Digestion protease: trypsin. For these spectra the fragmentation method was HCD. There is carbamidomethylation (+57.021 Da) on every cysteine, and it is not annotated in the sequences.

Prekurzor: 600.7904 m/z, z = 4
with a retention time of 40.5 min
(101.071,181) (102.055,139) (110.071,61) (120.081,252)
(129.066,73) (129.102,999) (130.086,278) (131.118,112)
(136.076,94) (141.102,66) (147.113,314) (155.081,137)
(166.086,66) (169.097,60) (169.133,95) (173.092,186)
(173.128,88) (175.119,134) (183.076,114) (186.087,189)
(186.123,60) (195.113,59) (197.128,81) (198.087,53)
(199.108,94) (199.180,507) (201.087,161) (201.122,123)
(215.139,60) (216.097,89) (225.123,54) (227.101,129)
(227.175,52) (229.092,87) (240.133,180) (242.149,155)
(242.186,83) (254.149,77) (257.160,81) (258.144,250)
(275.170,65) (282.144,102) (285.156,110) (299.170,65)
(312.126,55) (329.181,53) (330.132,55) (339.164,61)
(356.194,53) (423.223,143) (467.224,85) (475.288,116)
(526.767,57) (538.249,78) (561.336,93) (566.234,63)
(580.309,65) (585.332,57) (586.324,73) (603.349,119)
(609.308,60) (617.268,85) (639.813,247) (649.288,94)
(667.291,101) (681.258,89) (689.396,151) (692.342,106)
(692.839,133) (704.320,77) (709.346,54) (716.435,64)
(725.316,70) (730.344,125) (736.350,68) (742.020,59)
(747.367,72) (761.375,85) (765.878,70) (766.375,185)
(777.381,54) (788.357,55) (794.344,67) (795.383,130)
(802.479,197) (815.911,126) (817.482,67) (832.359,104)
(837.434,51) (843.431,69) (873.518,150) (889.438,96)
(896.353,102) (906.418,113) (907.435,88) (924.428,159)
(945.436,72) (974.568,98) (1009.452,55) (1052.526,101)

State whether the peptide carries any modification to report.
Yes, the peptide bears oxidation on M3.

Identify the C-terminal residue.
That is lysine (K).

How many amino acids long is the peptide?
19 amino acid residues.

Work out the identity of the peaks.
147.113	y1
423.223	y3
538.249	y4
667.291	y5
795.383	y6
924.428	y7
1052.526	y8
526.767	y8²⁺
639.813	y10²⁺
227.175	b2
907.435	b7
129.102	y1-H2O
130.086	y1-NH3
258.144	y2-H2O
777.381	y6-H2O
906.418	y7-H2O
843.431	b7-CH4SO
730.344	b12-NH3²⁺
199.180	a2
566.234	internal M(+15.99)RFD
102.055	immonium E
120.081	immonium F

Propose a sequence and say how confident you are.
LIM(+15.99)RFDDTNPEKEKEDFEK - 99%